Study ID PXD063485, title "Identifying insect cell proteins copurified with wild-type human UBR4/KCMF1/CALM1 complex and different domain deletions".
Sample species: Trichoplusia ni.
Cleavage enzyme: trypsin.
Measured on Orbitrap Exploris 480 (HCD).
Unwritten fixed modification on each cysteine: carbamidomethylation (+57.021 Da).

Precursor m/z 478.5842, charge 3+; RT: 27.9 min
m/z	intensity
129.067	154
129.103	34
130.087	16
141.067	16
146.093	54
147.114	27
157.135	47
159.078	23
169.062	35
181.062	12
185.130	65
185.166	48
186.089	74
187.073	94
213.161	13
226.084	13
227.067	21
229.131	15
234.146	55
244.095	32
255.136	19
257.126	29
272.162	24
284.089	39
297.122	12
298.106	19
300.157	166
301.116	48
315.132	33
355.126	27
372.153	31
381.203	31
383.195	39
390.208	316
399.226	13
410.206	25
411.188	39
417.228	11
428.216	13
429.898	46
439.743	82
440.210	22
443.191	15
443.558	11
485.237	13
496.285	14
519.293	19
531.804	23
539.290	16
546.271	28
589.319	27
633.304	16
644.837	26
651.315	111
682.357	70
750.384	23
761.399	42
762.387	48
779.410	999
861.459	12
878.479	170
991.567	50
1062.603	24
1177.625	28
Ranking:
* AGQDALVPYRESK 99%
PTMs: none | Molecular formula: C62H100N18O21 | Theoretical neutral mass: 1432.7310 Da | Mass error: -0.2 ppm | Backbone bonds with an ion: 10 of 12 | Protein: Kinesin-like protein KIF20B isoform X1 (LOC113499871, A0A7E5W7P1) | Precursor neutral mass: 1432.731 Da | Stretches of unproven order: A1-G2, R10-E11
Matched peaks: 129.067 b2 | 129.103 y1-H2O | 130.087 y1-NH3 | 147.114 y1 | 157.135 AL-CO internal | 159.078 DA-CO internal | 185.130 AL internal | 185.166 LV-CO internal | 186.089 GQ internal | 187.073 DA internal | 213.161 LV internal | 229.131 a3 | 234.146 y2 | 244.095 QD internal | 257.126 b3 | 300.157 DAL internal | 301.116 GQD internal | 315.132 QDA internal | 355.126 b4-NH3 | 372.153 b4 | 381.203 y6-H2O++ | 390.208 y6++ | 399.226 DALV internal | 417.228 PYR internal | 428.216 QDAL internal | 439.743 y7++ | 443.191 b5 | 496.285 y8++ | 519.293 y4 | 531.804 y9++ | 546.271 PYRE internal | 589.319 y10++ | 633.304 PYRES internal | 644.837 y11-NH3++ | 682.357 y5 | 761.399 y6-H2O | 762.387 y6-NH3 | 779.410 y6 | 861.459 y7-NH3 | 878.479 y7 | 991.567 y8 | 1062.603 y9 | 1177.625 y10